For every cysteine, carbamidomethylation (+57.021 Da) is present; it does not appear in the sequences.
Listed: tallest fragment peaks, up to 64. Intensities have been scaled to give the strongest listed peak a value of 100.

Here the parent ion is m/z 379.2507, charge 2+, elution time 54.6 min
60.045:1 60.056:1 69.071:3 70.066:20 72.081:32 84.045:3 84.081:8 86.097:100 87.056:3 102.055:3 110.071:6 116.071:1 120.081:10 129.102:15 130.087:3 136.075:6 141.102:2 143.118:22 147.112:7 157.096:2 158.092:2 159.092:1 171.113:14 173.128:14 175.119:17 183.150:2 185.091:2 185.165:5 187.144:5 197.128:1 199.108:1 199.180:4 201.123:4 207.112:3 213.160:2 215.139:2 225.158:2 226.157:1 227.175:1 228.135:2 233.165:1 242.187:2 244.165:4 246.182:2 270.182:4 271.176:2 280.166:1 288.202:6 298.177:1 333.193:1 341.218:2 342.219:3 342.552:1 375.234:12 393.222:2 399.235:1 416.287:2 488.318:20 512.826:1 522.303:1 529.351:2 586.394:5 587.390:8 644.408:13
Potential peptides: {"LGVLSLR": 0.98}
Molecular formula: C34H64N10O9
Matched intensity: 69%
Bond coverage: 6 of 6
Observed mass: 756.487 Da
Residues the ladder does not order: none
Fragment annotation: [(60.05, "imm(S)"), (72.08, "imm(V)"), (86.10, "imm(L/I)"), (129.10, "internal GV-CO"), (143.12, "a2"), (157.10, "internal GV"), (158.09, "y1-NH3"), (171.11, "b2"), (173.13, "internal LS-CO"), (175.12, "y1"), (185.17, "internal VL-CO"), (201.12, "internal LS"), (213.16, "internal VL"), (242.19, "a3"), (270.18, "b3"), (271.18, "y2-NH3"), (288.20, "y2"), (375.23, "y3"), (488.32, "y4"), (587.39, "y5"), (644.41, "y6")]

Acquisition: This one is from Nasonia vitripennis. Peptides were produced with trypsin as the protease. Spectra from Q Exactive HF.